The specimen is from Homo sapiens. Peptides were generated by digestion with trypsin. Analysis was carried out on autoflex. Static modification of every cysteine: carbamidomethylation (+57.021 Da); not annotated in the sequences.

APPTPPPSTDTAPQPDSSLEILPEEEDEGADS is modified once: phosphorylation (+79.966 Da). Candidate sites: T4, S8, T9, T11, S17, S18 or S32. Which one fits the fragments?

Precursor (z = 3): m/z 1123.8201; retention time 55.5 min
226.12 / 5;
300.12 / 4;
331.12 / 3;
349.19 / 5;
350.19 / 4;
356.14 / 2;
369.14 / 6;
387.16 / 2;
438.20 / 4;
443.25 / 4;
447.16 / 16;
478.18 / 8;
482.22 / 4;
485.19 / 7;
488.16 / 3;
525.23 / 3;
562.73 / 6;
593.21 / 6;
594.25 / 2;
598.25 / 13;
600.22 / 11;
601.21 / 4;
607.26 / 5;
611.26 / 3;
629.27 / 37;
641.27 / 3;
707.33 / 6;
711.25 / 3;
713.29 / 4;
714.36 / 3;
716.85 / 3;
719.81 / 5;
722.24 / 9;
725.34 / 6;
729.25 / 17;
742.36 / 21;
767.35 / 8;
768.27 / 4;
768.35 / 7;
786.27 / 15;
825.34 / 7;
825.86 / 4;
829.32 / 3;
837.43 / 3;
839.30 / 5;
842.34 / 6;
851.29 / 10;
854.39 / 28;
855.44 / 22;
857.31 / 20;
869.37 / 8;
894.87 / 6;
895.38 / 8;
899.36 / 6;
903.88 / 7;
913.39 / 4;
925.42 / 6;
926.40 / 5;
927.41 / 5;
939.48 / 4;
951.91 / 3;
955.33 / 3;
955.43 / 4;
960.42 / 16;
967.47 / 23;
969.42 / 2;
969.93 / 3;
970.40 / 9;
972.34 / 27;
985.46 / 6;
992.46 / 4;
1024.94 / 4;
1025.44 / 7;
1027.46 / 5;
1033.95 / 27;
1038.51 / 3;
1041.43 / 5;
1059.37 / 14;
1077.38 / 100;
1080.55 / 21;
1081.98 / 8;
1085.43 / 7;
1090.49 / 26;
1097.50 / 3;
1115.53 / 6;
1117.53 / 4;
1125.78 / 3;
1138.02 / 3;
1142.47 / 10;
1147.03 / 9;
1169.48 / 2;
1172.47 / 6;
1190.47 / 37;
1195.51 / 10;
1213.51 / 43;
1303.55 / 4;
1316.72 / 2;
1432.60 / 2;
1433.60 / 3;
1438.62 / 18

Localized to T4: APPT[Phospho]PPPSTDTAPQPDSSLEILPEEEDEGADS. The fragment evidence, b4 at 447.16 and b6 at 641.27, agrees with T4 but not with S8. The observation of b4 at 447.16, b6 at 641.27 and b8 at 825.34 is consistent with T4 and inconsistent with T9. Localization to T4 is in line with b4 at 447.16, b8 at 825.34 and b10 at 1041.43; localization to T11 is not.

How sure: 98%
Fragment ions: internal PDS 300.12, y4-H2O 331.12, b4-H3PO4 349.19, internal PEE 356.14, internal PQPD 438.20, internal SLEI 443.25, b4 447.16, y5 478.18, internal PEEE 485.19, internal PQPDS 525.23, y6 593.21, internal PEEED 600.22, internal PDSSLE 629.27, b6 641.27, y7 722.24, internal PEEEDE 729.25, b8 825.34, y8 851.29, b9 926.40, b10 1041.43, y10-H2O 1059.37, y10 1077.38, b12-H3PO4 1115.53, b11 1142.47, y11-H2O 1172.47, y11 1190.47, b12-H2O 1195.51, b12 1213.51, y12 1303.55, y13 1432.60, y13 M+1 1433.60, b14 1438.62